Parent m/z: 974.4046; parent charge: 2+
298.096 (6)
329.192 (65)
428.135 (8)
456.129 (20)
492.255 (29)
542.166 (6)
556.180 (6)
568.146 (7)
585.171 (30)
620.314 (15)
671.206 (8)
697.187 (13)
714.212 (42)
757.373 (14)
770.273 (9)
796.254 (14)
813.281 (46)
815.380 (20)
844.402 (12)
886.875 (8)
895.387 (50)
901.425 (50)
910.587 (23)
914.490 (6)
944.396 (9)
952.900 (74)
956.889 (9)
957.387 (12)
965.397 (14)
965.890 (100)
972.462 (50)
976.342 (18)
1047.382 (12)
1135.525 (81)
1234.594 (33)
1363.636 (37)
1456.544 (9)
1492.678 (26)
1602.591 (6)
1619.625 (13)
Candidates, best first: {"[Carbamyl]-DC[Carbamidomethyl]HEEVYAGSHQYPGR": "99%"}
Modified residues: carbamylation on the N-terminus and carbamidomethylation on C2 | Precursor error: -1.0 ppm | Backbone bonds with an ion: 13 of 15 | Protein: Golgi resident protein GCP60 (ACBD3, Q9H3P7) | Protein's organism: Homo sapiens | Neutral mass: 1946.795 Da
Peak assignments:
298.096 (6) int. C[Carbamidomethyl]H
329.192 (65) y3
428.135 (8) a3
456.129 (20) b3
492.255 (29) y4
542.166 (6) ?
556.180 (6) int. C[Carbamidomethyl]HEE
568.146 (7) ?
585.171 (30) b4
620.314 (15) y5
671.206 (8) ?
697.187 (13) ?
714.212 (42) b5
757.373 (14) y6
770.273 (9) ?
796.254 (14) ?
813.281 (46) b6
815.380 (20) y14^2+
844.402 (12) y7
886.875 (8) y15-NH3^2+
895.387 (50) y15^2+
901.425 (50) y8
910.587 (23) ?
914.490 (6) ?
944.396 (9) ?
952.900 (74) ?
956.889 (9) ?
957.387 (12) ?
965.397 (14) parent-H2O^2+
965.890 (100) parent-NH3^2+
972.462 (50) y9
976.342 (18) b7
1047.382 (12) b8
1135.525 (81) y10
1234.594 (33) y11
1363.636 (37) y12
1456.544 (9) b12
1492.678 (26) y13
1602.591 (6) b13-NH3
1619.625 (13) b13

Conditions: This one is from Homo sapiens. Sample conditions: strain: BT-474; material: cultured breast cancer cells; extract: full proteome, hydrophilic strong anion exchange fractionation; fraction: 20. Peptides were produced with trypsin as the protease. Precursor fragmentation: HCD.